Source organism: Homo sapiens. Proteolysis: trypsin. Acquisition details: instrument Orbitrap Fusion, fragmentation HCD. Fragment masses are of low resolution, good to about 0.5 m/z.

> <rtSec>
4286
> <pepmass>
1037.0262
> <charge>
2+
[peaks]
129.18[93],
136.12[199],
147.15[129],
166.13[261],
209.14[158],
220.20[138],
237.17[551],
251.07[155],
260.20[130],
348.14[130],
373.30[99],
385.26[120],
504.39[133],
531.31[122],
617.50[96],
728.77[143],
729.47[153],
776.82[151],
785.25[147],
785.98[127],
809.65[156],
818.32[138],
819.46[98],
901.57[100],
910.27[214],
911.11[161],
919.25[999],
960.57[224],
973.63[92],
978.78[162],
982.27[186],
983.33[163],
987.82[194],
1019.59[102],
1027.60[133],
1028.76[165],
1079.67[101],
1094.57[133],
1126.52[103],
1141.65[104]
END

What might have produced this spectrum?
VHPSYNSNTLNNDIMLIK
Estimated probability: 0.99

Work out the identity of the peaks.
[(129.18, "y1-H2O"), (136.12, "immonium Y"), (147.15, "y1"), (209.14, "a2"), (237.17, "b2"), (260.20, "y2"), (373.30, "y3"), (504.39, "y4"), (617.50, "y5"), (785.25, "b7"), (919.25, "y16(2+)"), (960.57, "y8"), (987.82, "y17(2+)")]

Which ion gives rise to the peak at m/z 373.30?
m/z: 373.30 | Ion: y3 | Description: the last 3 residues (LIK), charge 1+

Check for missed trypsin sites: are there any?
The peptide contains none.